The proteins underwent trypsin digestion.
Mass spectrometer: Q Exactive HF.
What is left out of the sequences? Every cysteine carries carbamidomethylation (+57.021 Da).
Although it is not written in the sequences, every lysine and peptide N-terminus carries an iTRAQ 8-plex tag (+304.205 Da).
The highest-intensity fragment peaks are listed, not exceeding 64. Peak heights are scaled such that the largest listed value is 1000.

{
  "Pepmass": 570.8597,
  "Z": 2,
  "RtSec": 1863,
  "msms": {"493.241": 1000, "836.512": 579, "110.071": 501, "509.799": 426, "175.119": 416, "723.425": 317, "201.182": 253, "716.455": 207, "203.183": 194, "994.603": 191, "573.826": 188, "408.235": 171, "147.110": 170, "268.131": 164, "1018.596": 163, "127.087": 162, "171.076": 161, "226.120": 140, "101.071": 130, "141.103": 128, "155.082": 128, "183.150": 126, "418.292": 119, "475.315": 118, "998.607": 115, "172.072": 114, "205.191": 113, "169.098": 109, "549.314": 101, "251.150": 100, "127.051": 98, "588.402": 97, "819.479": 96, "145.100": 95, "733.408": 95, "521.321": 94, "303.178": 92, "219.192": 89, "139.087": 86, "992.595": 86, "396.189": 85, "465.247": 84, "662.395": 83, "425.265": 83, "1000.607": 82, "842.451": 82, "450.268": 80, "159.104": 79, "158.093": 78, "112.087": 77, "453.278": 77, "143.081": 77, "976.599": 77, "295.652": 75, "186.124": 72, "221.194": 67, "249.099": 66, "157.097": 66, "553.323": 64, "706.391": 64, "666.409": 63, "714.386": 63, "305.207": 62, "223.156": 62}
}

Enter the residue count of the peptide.
The peptide is 7 residues long.

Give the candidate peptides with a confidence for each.
LGLQHLR - 95%

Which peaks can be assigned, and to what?
mz,ion
175.12,y1
425.27,y3
553.32,y4
666.41,y5
723.43,y6
418.29,b1
475.32,b2
588.40,b3
716.46,b4
158.09,y1-NH3
408.24,y3-NH3
706.39,y6-NH3
101.07,imm Q
110.07,imm H
112.09,imm R-NH3

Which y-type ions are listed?
y1, y3, y4, y5 and y6.

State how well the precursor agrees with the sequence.
Error in ppm: -2.9 (calculated m/z 570.8614).

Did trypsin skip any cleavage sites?
The peptide contains none.